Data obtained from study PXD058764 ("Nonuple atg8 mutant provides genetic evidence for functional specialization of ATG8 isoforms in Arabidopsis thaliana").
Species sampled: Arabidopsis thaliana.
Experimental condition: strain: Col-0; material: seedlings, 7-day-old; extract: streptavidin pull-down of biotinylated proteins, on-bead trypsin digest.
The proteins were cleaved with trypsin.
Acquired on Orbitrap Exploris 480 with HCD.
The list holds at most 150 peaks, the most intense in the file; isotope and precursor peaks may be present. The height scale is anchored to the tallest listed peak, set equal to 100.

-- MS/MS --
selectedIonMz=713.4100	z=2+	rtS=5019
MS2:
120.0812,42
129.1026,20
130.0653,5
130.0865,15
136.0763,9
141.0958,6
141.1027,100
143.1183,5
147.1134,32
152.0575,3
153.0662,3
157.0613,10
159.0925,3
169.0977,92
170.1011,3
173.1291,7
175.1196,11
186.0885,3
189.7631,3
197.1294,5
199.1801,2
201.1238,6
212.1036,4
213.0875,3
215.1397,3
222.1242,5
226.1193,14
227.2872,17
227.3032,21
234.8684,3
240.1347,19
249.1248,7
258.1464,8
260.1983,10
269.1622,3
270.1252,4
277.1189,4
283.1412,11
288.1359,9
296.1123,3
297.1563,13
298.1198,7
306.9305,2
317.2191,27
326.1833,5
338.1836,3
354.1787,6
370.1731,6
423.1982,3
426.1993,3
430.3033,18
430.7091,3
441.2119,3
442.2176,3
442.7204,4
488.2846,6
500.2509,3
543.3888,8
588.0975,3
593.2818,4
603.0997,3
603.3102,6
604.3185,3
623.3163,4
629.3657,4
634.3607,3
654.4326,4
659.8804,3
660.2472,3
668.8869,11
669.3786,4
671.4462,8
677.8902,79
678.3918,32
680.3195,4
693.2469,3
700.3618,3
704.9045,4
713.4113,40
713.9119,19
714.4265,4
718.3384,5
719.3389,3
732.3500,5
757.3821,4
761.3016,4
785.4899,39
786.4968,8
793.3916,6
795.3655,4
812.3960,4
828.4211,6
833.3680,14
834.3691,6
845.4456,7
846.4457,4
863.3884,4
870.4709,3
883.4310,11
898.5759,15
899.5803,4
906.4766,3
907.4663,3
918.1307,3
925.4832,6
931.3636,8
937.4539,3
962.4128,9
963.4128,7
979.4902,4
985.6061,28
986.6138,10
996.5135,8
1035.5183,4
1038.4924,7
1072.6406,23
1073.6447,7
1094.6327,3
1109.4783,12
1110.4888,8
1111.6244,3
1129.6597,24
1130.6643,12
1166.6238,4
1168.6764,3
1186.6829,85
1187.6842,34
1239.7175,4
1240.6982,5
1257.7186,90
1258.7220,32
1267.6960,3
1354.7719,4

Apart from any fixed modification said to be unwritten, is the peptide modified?
Nope.

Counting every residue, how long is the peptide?
Residues: 15.

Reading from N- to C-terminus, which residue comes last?
K = lysine.

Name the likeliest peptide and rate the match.
APAGGSSINQLLGIK
How sure: firm, 99%

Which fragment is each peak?
y(1)-H2O+ = 129.1026, y(1)-NH3+ = 130.0865, a(2)+ = 141.1027, y(1)+ = 147.1134, b(2)+ = 169.0977, b(2)+ iso1 = 170.1011, internal SI-CO = 173.1291, internal AGG = 186.0885, internal SI = 201.1238, b(3)-H2O+ = 222.1242, internal PAG = 226.1193, b(3)+ = 240.1347, y(2)+ = 260.1983, a(4)+ = 269.1622, internal PAGG = 283.1412, b(4)+ = 297.1563, y(3)+ = 317.2191, a(5)+ = 326.1833, b(5)+ = 354.1787, internal PAGGS = 370.1731, b(6)-H2O+ = 423.1982, y(4)+ = 430.3033, b(6)+ = 441.2119, y(5)+ = 543.3888, b(8)-H2O+ = 623.3163, y(13)++ = 629.3657, y(14)-H2O++ = 668.8869, y(14)-NH3++ = 669.3786, y(6)+ = 671.4462, y(14)++ = 677.8902, y(14)++ iso1 = 678.3918, parent++ = 713.4113, parent++ iso1 = 713.9119, y(7)+ = 785.4899, y(7)+ iso1 = 786.4968, b(10)+ = 883.4310, y(8)+ = 898.5759, y(8)+ iso1 = 899.5803, b(11)-NH3+ = 979.4902, y(9)+ = 985.6061, y(9)+ iso1 = 986.6138, b(11)+ = 996.5135, y(10)+ = 1072.6406, y(10)+ iso1 = 1073.6447, y(11)+ = 1129.6597, y(11)+ iso1 = 1130.6643, b(13)+ = 1166.6238, y(12)-H2O+ = 1168.6764, y(12)+ = 1186.6829, y(12)+ iso1 = 1187.6842, y(13)-H2O+ = 1239.7175, y(13)-NH3+ = 1240.6982, y(13)+ = 1257.7186, y(13)+ iso1 = 1258.7220, y(14)+ = 1354.7719